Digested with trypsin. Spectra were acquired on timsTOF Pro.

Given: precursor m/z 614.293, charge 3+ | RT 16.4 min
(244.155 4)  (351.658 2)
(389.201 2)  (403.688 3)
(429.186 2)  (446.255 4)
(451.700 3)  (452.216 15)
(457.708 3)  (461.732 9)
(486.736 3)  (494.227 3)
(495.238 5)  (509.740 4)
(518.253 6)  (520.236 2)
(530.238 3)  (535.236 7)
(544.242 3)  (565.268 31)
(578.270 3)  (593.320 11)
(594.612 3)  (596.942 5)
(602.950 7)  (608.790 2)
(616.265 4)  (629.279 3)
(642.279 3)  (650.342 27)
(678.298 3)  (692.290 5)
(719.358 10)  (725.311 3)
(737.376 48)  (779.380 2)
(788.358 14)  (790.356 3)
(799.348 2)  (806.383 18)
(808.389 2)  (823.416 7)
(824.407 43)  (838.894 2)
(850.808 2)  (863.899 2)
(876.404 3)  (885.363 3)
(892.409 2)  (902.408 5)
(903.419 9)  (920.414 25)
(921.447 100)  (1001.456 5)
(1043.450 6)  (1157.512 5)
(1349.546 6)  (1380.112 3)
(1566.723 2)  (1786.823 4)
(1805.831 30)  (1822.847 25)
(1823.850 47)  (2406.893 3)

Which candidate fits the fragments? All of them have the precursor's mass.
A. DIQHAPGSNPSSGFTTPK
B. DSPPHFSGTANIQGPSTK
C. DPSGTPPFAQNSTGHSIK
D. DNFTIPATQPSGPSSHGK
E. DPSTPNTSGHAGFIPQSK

DIQHAPGSNPSSGFTTPK (A).

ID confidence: 99%
Fragment assignments: {"y4+": 446.26, "y5+": 593.32, "y6+": 650.34, "y7+": 737.38, "y8+": 824.41, "y9+": 921.45, "y10++": 518.25, "b4+": 494.23, "b5+": 565.27, "b8+": 806.38, "b8++": 403.69, "b9+": 920.41, "b16++": 799.35, "y7-H2O+": 719.36, "y10-NH3++": 509.74, "b7-NH3++": 351.66, "b8-H2O+": 788.36, "b9-H2O+": 902.41, "b9-H2O++": 451.70, "b11-NH3++": 544.24, "b13-NH3++": 616.27, "b16-H2O++": 790.36}